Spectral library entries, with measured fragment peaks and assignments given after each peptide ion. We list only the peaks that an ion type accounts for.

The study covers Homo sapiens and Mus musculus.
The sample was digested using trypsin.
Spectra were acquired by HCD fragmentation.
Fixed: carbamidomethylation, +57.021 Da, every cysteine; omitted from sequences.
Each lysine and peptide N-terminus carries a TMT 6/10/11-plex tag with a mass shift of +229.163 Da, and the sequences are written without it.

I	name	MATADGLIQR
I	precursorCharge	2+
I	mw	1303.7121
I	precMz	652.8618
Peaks
• (586.367) 100 = y5
• (230.170) 71 = intact tag
• (776.380) 45 = b6
• (175.119) 42 = y1
• (719.360) 39 = b5
• (889.464) 32 = b7
• (361.211) 27 = b1
• (286.150) 20 = y2-17
• (333.216) 19 = a1
• (432.248) 16 = b2
• (944.514) 16 = y9
• (861.469) 14 = a7
• (533.296) 12 = b3
• (873.479) 8 = y8
• (604.333) 8 = b4
• (303.178) 8 = y2
• (399.234) 8 = y3-17
• (1002.549) 7 = b8
• (242.150) 7 = internal-IQ
• (404.253) 6 = a2
• (644.364) 6 = precursor-18^2 iso1
• (772.432) 6 = y7
• (158.092) 5 = y1-17
• (643.865) 5 = precursor-18^2
• (701.389) 4 = y6
• (416.263) 4 = y3
• (569.342) 3 = y5-17
• (505.302) 3 = a3
• (684.367) 2 = y6-17
• (112.087) 2 = Imm-R-17
• (357.177) 2 = internal-ADGL
$$$$
Probability correct: 99%

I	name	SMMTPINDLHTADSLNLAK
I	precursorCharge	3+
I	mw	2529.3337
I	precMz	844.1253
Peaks
• (230.169) 100 = intact tag
• (680.329) 84 = b4
• (1119.532) 70 = b8
• (376.275) 69 = y1
• (110.071) 61 = Imm-H
• (447.312) 42 = y2
• (579.282) 36 = b3
• (674.435) 32 = y4
• (440.211) 29 = internal-PIND
• (1232.620) 24 = b9
• (1161.660) 23 = y9
• (1060.610) 22 = y8
• (874.549) 20 = y6
• (989.576) 19 = y7
• (448.240) 19 = b2
• (560.391) 18 = y3
• (890.461) 16 = b6
• (239.114) 13 = internal-HT
• (662.320) 12 = b4-18
• (787.511) 11 = y5
• (251.150) 11 = internal-LH
• (652.335) 10 = a4
• (685.338) 10 = b10^2
• (727.355) 9 = b11-17^2
• (726.859) 9 = b11-18^2
• (420.243) 9 = a2
• (317.202) 8 = b1
• (230.077) 7 = internal-ND
• (325.186) 7 = internal-PIN
$$$$
Probability correct: 90%

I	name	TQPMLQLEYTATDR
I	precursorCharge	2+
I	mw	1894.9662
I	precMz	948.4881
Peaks
• (230.170) 100 = intact tag
• (1437.713) 74 = y12
• (459.277) 70 = b2
• (175.119) 65 = y1
• (331.218) 60 = b1
• (928.515) 29 = b6
• (687.376) 23 = b4
• (800.456) 23 = b5
• (726.348) 20 = y6
• (303.223) 20 = a1
• (431.286) 18 = a2
• (1565.776) 13 = y13
• (1096.535) 13 = y9
• (659.379) 12 = a4
• (441.266) 10 = b2-18
• (1170.647) 10 = b8
• (968.478) 10 = y8
• (1209.612) 10 = y10
• (855.396) 9 = y7
• (1041.615) 9 = b7
• (939.478) 9 = precursor-18^2
• (470.245) 8 = internal-QPML
• (136.075) 7 = Imm-Y
$$$$
Probability correct: 99%

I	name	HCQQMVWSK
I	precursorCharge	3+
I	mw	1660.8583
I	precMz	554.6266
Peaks
• (392.192) 100 = b4^2
• (230.170) 73 = intact tag
• (649.386) 71 = y3
• (463.307) 65 = y2
• (328.163) 42 = b3^2
• (376.275) 40 = y1
• (655.318) 27 = b3
• (367.229) 24 = b1
• (748.455) 21 = y4
• (783.375) 18 = b4
• (383.678) 17 = b4-17^2
• (879.501) 15 = y5
• (159.091) 15 = Imm-W
• (527.259) 14 = b2
• (914.414) 13 = b5
• (110.071) 12 = Imm-H
• (457.712) 9 = b5^2
• (316.684) 7 = y3-17^2
• (755.381) 7 = a4
• (627.327) 5 = a3
• (1013.483) 5 = b6
• (339.233) 5 = a1
• (631.378) 4 = y3-18
$$$$
Probability correct: 99%